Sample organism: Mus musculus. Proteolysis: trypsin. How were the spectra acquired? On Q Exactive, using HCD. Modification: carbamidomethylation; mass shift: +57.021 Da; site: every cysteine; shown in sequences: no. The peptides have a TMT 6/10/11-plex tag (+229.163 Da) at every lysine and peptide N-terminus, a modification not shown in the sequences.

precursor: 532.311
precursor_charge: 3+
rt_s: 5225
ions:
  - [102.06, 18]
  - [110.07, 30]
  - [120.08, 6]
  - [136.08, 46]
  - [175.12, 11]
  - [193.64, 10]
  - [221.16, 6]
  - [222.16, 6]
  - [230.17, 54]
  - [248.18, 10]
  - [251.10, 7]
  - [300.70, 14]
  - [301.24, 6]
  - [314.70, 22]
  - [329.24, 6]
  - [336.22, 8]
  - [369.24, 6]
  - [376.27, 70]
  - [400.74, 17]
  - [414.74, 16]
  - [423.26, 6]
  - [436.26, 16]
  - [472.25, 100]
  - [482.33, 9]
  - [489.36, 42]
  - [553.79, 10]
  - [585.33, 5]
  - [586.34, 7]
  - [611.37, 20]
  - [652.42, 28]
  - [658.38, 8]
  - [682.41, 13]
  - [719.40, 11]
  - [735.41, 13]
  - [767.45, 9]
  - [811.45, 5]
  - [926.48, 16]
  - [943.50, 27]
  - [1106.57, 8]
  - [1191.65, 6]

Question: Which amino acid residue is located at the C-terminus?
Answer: Lysine, symbol K.

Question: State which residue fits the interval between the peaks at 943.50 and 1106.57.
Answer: The gap equals 163.07 and corresponds to tyrosine (Y), which has a residue mass of 163.06.

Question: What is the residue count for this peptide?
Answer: It contains 9 residues.

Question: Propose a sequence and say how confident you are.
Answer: RLEAEDYLK (0.99)

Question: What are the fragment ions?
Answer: 472.25 (b6++); 376.27 (y1); 230.17 (intact tag); 136.08 (imm(Y)); 489.36 (y2); 652.42 (y3); 943.50 (b6); 314.70 (b3++); 611.37 (b3-NH3); 102.06 (imm(E)); 926.48 (b6-NH3); 414.74 (b5++); 682.41 (b4-NH3); 193.64 (b1++); 553.79 (b7++); 482.33 (b2-NH3); 767.45 (y4); 1106.57 (b7); 1191.65 (y8-H2O); 811.45 (b5-NH3)

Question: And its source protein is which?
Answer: Phosphoinositide 3-kinase regulatory subunit 4 (Pik3r4, Q8VD65), residues 301 to 309.

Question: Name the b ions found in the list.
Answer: b1, b3, b5, b6 and b7.

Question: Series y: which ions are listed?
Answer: y1, y2, y3 and y4.

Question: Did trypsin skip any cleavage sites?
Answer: 1, namely after R1.